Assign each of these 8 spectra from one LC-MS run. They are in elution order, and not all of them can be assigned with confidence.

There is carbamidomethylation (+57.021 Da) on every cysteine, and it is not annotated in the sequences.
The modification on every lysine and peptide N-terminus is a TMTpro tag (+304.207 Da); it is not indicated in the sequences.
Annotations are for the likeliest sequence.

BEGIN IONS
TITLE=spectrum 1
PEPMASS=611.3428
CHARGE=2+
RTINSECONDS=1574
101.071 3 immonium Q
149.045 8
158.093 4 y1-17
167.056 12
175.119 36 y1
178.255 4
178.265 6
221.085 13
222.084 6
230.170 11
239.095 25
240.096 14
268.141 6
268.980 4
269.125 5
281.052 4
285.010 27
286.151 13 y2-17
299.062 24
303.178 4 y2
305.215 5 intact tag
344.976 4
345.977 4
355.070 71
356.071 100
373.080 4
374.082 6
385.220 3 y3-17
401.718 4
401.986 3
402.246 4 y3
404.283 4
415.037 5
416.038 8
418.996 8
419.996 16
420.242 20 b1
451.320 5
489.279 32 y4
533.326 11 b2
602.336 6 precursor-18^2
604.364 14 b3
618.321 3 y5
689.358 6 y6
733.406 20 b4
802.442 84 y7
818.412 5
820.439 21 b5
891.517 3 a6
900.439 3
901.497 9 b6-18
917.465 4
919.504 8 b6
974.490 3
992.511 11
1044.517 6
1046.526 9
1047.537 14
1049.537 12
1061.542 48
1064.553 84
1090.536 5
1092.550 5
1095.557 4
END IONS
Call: DLAESVQR [99%]
PTMs: only the fixed ones; Matched intensity: 33%; Organism: Mus musculus

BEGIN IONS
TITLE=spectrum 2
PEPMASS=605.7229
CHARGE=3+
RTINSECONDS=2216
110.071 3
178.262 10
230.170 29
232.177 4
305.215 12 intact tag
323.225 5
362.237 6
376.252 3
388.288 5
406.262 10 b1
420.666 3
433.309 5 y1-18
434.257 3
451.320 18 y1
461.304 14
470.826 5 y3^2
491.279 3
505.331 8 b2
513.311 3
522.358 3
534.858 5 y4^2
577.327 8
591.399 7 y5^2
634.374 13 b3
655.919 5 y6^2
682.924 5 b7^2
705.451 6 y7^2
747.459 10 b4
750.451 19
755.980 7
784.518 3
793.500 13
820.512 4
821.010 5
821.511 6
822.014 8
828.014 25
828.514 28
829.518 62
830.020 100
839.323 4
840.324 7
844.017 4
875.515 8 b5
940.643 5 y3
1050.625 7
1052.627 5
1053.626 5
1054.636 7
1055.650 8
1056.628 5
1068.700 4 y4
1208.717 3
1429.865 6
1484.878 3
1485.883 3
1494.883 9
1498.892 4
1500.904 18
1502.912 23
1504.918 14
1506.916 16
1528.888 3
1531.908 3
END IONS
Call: TVELQGKK [99%]
PTMs: only the fixed ones; Matched intensity: 19%; Organism: Mus musculus

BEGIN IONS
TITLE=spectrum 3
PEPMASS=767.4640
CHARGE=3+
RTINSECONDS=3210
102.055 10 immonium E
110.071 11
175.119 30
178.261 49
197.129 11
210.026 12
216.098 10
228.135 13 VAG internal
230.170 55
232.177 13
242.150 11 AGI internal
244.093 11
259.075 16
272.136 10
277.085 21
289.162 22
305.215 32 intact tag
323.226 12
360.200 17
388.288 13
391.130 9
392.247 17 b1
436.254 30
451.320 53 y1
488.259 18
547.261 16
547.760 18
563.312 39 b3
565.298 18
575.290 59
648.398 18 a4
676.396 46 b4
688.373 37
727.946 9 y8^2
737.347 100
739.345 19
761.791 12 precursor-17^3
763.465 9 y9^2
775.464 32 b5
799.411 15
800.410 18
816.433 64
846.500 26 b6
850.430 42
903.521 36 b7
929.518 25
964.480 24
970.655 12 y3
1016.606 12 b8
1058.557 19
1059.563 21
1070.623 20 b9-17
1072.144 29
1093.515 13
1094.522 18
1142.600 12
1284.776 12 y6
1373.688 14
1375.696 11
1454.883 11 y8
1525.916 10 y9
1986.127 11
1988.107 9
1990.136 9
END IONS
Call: SGNIVAGIANESKK [99%]
PTMs: only the fixed ones; Matched intensity: 31%; Organism: Mus musculus
Probable second peptide in the scan: MEGDLNEM(ox)EIQLSQANR, charge 3, m/z 766.71; its peaks: y1 175.119, y2 289.162, y3 360.200, y4 488.259, b2 565.298, y5 575.290, y6 688.373, b4 737.347, y7 816.433, b5 850.430, y8 929.518, b6 964.480, y9 1058.557, b7 1093.515

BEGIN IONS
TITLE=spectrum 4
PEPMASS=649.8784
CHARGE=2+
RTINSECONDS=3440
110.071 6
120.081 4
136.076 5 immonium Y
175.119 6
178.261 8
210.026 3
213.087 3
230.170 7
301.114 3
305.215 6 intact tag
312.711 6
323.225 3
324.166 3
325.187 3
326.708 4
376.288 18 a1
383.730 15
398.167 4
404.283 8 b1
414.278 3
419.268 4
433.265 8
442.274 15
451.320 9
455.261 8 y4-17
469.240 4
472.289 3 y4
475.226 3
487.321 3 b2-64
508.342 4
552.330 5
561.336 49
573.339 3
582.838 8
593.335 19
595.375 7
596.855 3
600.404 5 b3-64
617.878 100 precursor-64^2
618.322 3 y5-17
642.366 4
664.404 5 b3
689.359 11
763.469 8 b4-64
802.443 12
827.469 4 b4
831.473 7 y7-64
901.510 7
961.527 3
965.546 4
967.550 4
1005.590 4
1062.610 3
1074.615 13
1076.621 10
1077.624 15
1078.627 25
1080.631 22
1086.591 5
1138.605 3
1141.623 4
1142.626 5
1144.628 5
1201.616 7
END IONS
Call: VM(ox)LYPSRI [90%]
PTMs: oxidation on M2; Matched intensity: 32%; Organism: Mus musculus

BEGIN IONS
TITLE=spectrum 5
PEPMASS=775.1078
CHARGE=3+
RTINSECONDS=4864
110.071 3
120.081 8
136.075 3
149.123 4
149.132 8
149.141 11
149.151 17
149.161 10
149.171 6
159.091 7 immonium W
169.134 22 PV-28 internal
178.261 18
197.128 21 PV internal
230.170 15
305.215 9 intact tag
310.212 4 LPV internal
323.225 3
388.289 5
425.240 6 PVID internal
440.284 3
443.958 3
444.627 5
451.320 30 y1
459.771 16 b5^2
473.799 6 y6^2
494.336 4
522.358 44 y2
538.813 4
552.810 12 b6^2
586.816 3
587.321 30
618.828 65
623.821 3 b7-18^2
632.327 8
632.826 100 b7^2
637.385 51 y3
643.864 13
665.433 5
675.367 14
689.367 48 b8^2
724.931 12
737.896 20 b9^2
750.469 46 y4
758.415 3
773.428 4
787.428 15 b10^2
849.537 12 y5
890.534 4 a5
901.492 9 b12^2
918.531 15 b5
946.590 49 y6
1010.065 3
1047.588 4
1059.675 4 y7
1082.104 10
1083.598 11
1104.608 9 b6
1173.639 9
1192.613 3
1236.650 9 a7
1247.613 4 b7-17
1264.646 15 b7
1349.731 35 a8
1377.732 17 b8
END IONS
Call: RNTLEWCLPVIDAK [99%]
PTMs: only the fixed ones; Matched intensity: 66%; Organism: Mus musculus

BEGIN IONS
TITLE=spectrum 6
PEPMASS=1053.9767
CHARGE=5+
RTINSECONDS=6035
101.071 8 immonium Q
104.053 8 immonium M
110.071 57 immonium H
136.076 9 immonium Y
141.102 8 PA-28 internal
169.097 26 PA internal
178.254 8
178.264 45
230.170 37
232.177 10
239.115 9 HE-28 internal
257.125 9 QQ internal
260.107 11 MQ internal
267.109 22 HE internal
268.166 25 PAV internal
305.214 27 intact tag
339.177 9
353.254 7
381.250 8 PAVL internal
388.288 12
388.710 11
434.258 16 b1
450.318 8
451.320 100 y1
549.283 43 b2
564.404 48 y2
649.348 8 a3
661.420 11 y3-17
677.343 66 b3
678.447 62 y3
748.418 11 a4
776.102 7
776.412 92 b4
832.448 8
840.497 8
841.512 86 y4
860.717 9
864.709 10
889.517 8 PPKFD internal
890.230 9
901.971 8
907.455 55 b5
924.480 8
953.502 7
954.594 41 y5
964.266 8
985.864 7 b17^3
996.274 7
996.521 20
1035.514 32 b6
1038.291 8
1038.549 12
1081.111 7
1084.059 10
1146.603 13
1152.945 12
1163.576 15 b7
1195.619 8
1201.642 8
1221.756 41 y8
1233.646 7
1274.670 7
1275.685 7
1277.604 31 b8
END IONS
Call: EDQVMQQNPPKFDKIEDM(ox)AMLTFLHEPAVLYNLK [45%]; alternatively EDQVMQQNPPKFDKIEDMAM(ox)LTFLHEPAVLYNLK [45%]
The fragments leave the site open.

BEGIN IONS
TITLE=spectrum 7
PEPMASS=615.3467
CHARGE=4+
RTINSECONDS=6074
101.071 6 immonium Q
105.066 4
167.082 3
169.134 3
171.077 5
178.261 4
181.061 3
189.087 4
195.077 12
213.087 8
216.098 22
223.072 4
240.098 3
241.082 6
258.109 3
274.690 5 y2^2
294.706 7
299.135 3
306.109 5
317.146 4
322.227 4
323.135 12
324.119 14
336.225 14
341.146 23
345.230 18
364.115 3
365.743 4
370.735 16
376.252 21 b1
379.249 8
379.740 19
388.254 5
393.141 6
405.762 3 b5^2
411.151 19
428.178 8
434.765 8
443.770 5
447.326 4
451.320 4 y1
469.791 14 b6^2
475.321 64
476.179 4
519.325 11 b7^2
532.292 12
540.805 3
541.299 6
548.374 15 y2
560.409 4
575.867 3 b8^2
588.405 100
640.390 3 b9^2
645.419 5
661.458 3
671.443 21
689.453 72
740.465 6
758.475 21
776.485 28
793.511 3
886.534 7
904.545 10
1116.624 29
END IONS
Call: AHLLAQVIENLECDPK [90%]
PTMs: only the fixed ones; Matched intensity: 11%; Organism: Mus musculus

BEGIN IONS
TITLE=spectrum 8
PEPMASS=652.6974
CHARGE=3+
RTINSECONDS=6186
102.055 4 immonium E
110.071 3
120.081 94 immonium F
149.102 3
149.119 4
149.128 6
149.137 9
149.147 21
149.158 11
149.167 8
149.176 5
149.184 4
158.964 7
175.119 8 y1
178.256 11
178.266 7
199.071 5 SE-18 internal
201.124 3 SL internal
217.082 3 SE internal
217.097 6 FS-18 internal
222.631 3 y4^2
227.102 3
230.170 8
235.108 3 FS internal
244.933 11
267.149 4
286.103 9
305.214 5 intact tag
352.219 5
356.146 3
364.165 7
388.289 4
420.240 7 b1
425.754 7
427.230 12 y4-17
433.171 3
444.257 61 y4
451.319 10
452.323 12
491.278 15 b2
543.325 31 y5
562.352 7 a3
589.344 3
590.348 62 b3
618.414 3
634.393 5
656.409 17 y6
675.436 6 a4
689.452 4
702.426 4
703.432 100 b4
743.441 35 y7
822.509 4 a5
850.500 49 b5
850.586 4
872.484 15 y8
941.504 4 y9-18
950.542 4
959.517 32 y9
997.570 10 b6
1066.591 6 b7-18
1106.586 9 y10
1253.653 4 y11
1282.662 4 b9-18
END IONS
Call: DAVLFFSESLVPTAR [99%]
PTMs: only the fixed ones; Matched intensity: 75%; Organism: Mus musculus

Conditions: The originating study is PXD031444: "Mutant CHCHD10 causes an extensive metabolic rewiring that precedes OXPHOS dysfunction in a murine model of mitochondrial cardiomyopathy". Sample origin: Mus musculus. Conditions of this sample: material: heart. Proteins were proteolysed with trypsin. MS2 spectra: HCD, acquired on Orbitrap Fusion Lumos.